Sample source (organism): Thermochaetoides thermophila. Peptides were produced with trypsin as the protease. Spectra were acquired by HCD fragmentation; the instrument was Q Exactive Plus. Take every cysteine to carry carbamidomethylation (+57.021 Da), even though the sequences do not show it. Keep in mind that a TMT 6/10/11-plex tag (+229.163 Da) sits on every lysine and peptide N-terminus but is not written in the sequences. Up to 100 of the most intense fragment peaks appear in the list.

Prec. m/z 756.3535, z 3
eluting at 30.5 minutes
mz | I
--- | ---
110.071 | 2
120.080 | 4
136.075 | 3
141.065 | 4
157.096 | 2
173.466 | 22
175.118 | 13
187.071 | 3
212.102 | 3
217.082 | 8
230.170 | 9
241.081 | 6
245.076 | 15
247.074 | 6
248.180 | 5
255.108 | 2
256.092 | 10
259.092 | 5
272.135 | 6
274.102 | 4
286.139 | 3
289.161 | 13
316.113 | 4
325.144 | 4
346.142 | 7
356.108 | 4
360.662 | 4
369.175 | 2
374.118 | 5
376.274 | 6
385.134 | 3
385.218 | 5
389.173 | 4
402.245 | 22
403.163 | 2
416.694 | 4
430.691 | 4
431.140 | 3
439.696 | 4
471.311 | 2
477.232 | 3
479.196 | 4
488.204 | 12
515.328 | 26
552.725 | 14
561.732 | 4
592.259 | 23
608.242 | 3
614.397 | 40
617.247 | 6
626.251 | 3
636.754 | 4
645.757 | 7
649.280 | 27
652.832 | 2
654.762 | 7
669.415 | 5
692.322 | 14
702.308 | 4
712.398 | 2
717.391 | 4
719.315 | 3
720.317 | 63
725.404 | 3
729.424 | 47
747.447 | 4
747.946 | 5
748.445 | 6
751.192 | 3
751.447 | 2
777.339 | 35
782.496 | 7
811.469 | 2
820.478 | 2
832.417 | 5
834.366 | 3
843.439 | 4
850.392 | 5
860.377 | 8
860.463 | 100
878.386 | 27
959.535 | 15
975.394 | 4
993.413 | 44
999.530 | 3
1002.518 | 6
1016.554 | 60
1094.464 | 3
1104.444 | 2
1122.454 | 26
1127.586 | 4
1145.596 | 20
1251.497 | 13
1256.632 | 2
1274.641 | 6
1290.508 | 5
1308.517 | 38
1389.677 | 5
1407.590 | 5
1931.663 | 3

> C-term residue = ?
Arginine, written R.

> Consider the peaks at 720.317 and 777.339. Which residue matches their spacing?
That is a gap of 57.022, so it matches glycine (G) (residue mass 57.021).

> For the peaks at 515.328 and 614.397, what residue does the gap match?
Gap: 99.069 | Match: valine (V) | Residue mass: 99.068

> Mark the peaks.
- 860.463: y7
- 720.317: b5
- 1016.554: y9
- 729.424: y6
- 993.413: b8
- 614.397: y5
- 1308.517: b11
- 777.339: b6
- 649.280: b4
- 878.386: b7
- 1122.454: b9
- 515.328: y4
- 592.259: b3
- 402.245: y3
- 1145.596: y10
- 245.076: int(DE)
- 959.535: y8
- 692.322: a5
- 289.161: y2
- 1251.497: b10
- 175.118: y1
- 256.092: int(GTD-H2O)
- 230.170: whole tag
- 860.377: b7-H2O
- 217.082: int(TD)
- 346.142: int(VMD)
- 247.074: int(MD)
- 272.135: y2-NH3
- 1274.641: y11
- 241.081: int(EE-H2O)
- 1407.590: b12
- 259.092: int(EE)
- 850.392: a7
- 374.118: int(DEE)
- 1290.508: b11-H2O
- 1389.677: y12
- 385.218: y3-NH3
- 1127.586: y10-H2O
- 975.394: b8-H2O
- 356.108: int(DEE-H2O)
- 843.439: y7-NH3
- 702.308: b5-H2O
- 274.102: int(GTD)
- 316.113: int(EEG)
- 187.071: int(EG)
- 431.140: int(DEEG)
- 1094.464: a9
- 477.232: b2
- 999.530: y9-NH3
- 286.139: int(EGV)
- 403.163: int(GVMD)
- 1256.632: y11-H2O
- 712.398: y6-NH3
- 157.096: int(GV)
- 1104.444: b9-H2O

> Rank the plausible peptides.
SCDGAGTDEEGVMDVLLNR
ID confidence: 99%

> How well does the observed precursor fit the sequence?
The theoretical value, m/z 756.3542, yields a relative error of -1.0 ppm.

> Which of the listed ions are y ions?
y1, y2, y3, y4, y5, y6, y7, y8, y9, y10, y11 and y12.

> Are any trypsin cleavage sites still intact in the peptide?
None present.